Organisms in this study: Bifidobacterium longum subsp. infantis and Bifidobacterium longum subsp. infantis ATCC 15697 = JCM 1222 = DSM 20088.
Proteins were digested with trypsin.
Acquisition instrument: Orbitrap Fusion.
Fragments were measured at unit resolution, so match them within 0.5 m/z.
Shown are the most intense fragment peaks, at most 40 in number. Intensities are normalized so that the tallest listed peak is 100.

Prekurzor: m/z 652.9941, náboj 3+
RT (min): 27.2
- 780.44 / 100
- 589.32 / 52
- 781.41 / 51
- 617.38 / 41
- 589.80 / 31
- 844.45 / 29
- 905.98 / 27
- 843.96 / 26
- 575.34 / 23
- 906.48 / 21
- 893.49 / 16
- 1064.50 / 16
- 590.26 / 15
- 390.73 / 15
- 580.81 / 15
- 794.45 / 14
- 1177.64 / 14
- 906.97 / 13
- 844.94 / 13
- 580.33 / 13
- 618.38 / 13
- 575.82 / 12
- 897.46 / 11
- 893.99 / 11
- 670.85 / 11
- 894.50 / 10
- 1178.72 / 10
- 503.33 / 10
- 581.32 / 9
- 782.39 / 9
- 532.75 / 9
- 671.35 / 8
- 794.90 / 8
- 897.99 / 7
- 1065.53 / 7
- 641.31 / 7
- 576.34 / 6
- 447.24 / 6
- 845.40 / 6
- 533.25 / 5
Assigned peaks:
503.33 → y4
617.38 → y5 +N
780.44 → y6 +Y
390.73 → y6++
893.49 → y7 +I
447.24 → y7++
794.45 → y13++
843.96 → y14++ +V
1064.50 → b10
532.75 → b10++
1177.64 → b11 +I
589.32 → b11++
670.85 → b12++ +Y
905.98 → b16++
580.33 → b11-H2O++
618.38 → y5 isotope
781.41 → y6 isotope
1065.53 → b10 isotope
1178.72 → b11 isotope
Rank 1: GNVVLHVDDDIYNEQVK
Confidence: 90%
Modified residues: none | Mass error: +0.8 ppm | Cleavages seen: 7 of 16 | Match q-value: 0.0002 | Source protein: Pyridoxamine 5'-phosphate oxidase-related, FMN-binding (Blon_1007, B7GQM3) | Protein positions: 81-97 | Taxon: Bifidobacterium longum | Observed mass: 1955.960 Da | Order not shown by the fragments: G1-V3, L5-D10, E14-V16